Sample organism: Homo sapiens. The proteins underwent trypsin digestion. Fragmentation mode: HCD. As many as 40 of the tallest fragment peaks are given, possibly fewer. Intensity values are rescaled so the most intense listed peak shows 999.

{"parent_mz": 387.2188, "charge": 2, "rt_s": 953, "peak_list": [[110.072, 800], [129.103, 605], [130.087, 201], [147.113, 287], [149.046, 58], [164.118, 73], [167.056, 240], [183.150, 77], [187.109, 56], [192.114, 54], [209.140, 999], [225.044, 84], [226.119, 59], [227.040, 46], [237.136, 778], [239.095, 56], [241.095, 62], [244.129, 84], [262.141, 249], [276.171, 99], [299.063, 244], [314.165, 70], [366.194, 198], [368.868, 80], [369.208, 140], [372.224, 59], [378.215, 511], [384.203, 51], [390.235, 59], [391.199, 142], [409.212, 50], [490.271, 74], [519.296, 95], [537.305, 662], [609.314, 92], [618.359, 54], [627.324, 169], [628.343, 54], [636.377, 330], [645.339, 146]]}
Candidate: HVFKDK
Conf.: almost certain, 98%
Molecular formula: C36H56N10O9
Monoisotopic mass: 772.4232 Da
Mass error: -0.2 ppm
Intensity explained: 81%
Protein: Protein arginine N-methyltransferase 8 (PRMT8, Q9NR22)
Residues: 108-113
Measured neutral mass: 772.423 Da
Fragment ions:
110.07 Imm-H
129.10 y1-H2O
130.09 y1-NH3
147.11 y1
209.14 a2
237.14 b2
244.13 y2-H2O
262.14 y2
276.17 int FK
314.17 b5 2+
366.19 b3-H2O
372.22 y3-H2O
378.22 prec-H2O 2+
384.20 b3
390.24 y3
391.20 int FKD
490.27 int VFKD
519.30 y4-H2O
537.31 y4
609.31 b5-H2O
618.36 y5-H2O
627.32 b5
636.38 y5